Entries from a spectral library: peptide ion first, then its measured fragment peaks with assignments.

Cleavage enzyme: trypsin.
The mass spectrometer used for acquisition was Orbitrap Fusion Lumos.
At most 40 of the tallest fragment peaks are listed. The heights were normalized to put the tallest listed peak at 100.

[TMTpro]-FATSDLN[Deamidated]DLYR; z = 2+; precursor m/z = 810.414
mz 226.812 abund 43
mz 226.828 abund 100
mz 230.169 abund 11
mz 250.117 abund 7
mz 305.214 abund 19 (whole tag)
mz 321.155 abund 17 (y2-NH3)
mz 338.182 abund 9 (y2)
mz 424.288 abund 11 (a1)
mz 451.265 abund 92 (y3)
mz 451.320 abund 23
mz 452.283 abund 27 (b1)
mz 477.060 abund 8
mz 523.318 abund 25 (b2)
mz 538.352 abund 15
mz 549.264 abund 9 (y9^2)
mz 550.389 abund 7
mz 566.292 abund 79 (y4)
mz 624.364 abund 16 (b3)
mz 711.405 abund 12 (b4)
mz 745.429 abund 8
mz 794.401 abund 76 (y6)
mz 801.409 abund 9 (precursor-H2O^2)
mz 826.426 abund 38 (b5)
mz 996.454 abund 10 (y8)
mz 1054.531 abund 15 (b7)
mz 1097.510 abund 17 (y9)
mz 1155.961 abund 9
mz 1168.545 abund 21 (y10)
mz 1169.556 abund 35 (b8)
mz 1213.570 abund 9
mz 1282.642 abund 9 (b9)
mz 1315.606 abund 6
mz 1390.666 abund 10
mz 1441.652 abund 13
mz 1446.684 abund 18
mz 1458.686 abund 74
mz 1461.696 abund 31
mz 1462.698 abund 46
mz 1463.702 abund 58
mz 1464.700 abund 93
How sure: confident